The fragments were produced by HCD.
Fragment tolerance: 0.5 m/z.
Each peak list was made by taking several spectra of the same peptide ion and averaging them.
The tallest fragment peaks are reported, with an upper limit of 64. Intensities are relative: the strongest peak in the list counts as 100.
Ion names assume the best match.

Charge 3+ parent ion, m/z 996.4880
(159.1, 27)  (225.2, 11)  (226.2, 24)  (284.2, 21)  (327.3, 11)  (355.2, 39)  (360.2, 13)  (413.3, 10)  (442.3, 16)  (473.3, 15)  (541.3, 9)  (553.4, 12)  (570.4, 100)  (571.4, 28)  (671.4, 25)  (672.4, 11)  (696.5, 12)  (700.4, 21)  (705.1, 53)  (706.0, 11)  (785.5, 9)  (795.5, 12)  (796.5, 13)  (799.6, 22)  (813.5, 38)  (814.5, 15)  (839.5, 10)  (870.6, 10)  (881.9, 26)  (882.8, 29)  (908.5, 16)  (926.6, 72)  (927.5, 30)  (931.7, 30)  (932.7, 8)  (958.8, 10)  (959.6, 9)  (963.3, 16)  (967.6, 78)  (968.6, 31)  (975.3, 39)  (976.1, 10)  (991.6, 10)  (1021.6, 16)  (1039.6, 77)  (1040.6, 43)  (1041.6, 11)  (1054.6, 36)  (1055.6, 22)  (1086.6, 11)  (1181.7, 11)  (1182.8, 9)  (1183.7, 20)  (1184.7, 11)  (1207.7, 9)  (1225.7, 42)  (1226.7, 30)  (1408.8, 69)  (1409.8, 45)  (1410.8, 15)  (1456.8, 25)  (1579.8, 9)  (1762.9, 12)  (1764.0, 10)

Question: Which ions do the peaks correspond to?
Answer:
| m/z | ion |
|---|---|
| 473.3 | y4 |
| 570.4 | y5 |
| 671.4 | y6 |
| 799.6 | y8 |
| 870.6 | y9 |
| 967.6 | y10 |
| 1054.6 | y11 |
| 1183.7 | y12 |
| 1408.8 | y14 |
| 705.1 | y14²⁺ |
| 1762.9 | y18 |
| 881.9 | y18²⁺ |
| 975.3 | y19²⁺ |
| 225.2 | b2 |
| 413.3 | b4 |
| 700.4 | b7 |
| 813.5 | b8 |
| 926.6 | b9 |
| 1039.6 | b10 |
| 1225.7 | b11 |
| 1579.8 | b15 |
| 553.4 | y5-NH3 |
| 795.5 | b8-H2O |
| 908.5 | b9-H2O |
| 1021.6 | b10-H2O |
| 1207.7 | b11-H2O |
| 785.5 | a8 |
| 159.1 | imm. W |
| 571.4 | y5+i |
| 814.5 | b8+i |
| 927.5 | b9+i |
| 968.6 | y10+i |
| 1040.6 | b10+i |
| 1055.6 | y11+i |
| 1184.7 | y12+i |
| 1226.7 | b11+i |
| 1409.8 | y14+i |
| 1764.0 | y18+i |

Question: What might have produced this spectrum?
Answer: SHTSTADLLIWPEGAPQESPAGATPPSNR (high, 99%)

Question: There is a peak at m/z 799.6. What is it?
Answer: The signal at m/z 799.6 corresponds to y8, namely the last 8 residues (GATPPSNR), charge 1+.

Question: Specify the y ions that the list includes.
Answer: y4, y5, y6, y8, y9, y10, y11, y12, y14, y18 and y19.